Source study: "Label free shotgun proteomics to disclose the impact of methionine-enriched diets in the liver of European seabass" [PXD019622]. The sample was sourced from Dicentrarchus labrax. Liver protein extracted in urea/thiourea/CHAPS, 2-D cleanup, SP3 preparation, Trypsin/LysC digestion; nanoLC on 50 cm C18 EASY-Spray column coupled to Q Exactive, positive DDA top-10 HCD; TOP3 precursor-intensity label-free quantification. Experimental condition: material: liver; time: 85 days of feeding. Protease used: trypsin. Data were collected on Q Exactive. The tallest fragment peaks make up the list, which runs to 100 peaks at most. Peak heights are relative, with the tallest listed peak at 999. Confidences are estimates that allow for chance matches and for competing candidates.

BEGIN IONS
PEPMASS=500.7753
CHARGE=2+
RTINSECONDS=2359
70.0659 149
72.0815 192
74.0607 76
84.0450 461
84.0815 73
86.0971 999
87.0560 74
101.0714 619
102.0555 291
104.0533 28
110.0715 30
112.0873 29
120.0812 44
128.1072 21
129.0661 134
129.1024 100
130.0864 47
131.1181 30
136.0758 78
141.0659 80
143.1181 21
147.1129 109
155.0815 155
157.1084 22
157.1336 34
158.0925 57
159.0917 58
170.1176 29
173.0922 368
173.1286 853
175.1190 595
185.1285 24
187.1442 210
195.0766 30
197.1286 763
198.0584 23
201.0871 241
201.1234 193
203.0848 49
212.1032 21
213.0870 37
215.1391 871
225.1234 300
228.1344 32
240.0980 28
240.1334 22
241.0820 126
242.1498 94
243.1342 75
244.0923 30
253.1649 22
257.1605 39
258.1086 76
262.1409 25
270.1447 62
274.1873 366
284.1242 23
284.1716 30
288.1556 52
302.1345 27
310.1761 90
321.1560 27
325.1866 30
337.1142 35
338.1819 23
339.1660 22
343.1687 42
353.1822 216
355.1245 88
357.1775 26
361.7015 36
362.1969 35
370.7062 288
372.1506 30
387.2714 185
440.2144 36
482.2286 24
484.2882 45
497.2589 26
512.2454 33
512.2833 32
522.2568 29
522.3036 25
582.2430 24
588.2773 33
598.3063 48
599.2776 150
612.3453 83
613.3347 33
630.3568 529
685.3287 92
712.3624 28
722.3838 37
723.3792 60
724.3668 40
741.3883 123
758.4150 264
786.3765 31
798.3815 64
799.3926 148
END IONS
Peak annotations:
| m/z | ion |
|---|---|
| 175.12 | y1 |
| 274.19 | y2 |
| 387.27 | y3 |
| 630.36 | y5 |
| 758.42 | y6 |
| 243.13 | b2 |
| 157.11 | y1-18 |
| 158.09 | y1-17 |
| 257.16 | y2-17 |
| 484.29 | y4-17 |
| 612.35 | y5-18 |
| 613.33 | y5-17 |
| 741.39 | y6-17 |
| 370.71 | y6-18^2 |
| 225.12 | b2-18 |
| 353.18 | b3-18 |
| 482.23 | b4-18 |
| 102.06 | a1 |
| 215.14 | a2 |
| 228.13 | int(NL) |
| 240.10 | int(QE-18) |
| 242.15 | int(LQ) |
| 244.09 | int(EN) |
| 258.11 | int(QE) |
| 339.17 | int(ENL-18) |
| 357.18 | int(ENL) |
| 372.15 | int(QEN) |
| 72.08 | imm. V |
| 84.05 | imm. E-18 |
| 86.10 | imm. L/I |
| 87.06 | imm. N |
| 101.07 | imm. Q |
| 112.09 | imm. R-17 |
ID: ELQENLVR (prob. 98%)
Mods: none
Calculated monoisotopic mass: 999.5349 Da
Precursor mass error: +1.1 ppm
Share of listed intensity explained: 55%
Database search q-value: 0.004
Protein's organism: Dicentrarchus labrax
Measured neutral mass: 999.536 Da